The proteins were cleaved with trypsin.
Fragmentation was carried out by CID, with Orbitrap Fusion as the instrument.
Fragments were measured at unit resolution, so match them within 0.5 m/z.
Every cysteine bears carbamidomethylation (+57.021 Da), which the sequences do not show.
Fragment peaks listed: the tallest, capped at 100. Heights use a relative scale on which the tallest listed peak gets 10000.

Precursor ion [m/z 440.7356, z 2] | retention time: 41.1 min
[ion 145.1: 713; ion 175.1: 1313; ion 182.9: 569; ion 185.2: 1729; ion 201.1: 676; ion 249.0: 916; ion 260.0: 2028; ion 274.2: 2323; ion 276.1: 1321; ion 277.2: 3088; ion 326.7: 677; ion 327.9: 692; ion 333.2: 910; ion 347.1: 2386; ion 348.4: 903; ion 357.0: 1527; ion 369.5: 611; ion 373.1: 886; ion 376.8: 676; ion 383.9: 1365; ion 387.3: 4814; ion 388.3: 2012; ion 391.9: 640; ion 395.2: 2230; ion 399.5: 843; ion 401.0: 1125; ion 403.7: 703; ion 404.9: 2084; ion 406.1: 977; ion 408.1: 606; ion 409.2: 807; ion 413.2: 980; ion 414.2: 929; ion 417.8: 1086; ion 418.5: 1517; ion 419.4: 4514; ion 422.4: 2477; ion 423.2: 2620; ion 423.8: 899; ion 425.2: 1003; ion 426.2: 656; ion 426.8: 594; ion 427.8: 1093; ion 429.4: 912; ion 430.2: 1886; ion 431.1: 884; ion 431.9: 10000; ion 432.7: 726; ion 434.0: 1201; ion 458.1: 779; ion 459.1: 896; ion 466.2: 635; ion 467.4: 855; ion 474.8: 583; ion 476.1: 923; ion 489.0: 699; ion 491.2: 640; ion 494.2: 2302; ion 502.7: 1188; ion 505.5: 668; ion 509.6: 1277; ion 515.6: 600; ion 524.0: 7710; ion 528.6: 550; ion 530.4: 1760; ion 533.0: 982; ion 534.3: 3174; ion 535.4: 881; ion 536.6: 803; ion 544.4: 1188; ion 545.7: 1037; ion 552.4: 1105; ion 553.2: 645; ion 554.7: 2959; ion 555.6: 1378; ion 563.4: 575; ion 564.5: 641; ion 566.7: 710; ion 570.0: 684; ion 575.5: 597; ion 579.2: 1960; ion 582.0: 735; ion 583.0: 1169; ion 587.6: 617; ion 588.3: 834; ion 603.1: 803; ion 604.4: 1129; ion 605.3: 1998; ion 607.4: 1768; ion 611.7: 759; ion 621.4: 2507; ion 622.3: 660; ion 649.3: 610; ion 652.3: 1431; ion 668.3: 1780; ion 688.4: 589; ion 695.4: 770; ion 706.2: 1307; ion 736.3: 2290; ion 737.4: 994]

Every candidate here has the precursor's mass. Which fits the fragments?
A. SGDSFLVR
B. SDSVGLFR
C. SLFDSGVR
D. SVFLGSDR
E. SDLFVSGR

Selected: A, SGDSFLVR.

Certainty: 0.99
Annotated peaks:
  175.1 y1
  274.2 y2
  387.3 y3
  534.3 y4
  621.4 y5
  736.3 y6
  145.1 b2
  260.0 b3
  347.1 b4
  494.2 b5
  706.2 b7
  688.4 b7-H2O
  466.2 a5
  431.9 prec-H2O 2+
  535.4 y4 isotope
  622.3 y5 isotope
  737.4 y6 isotope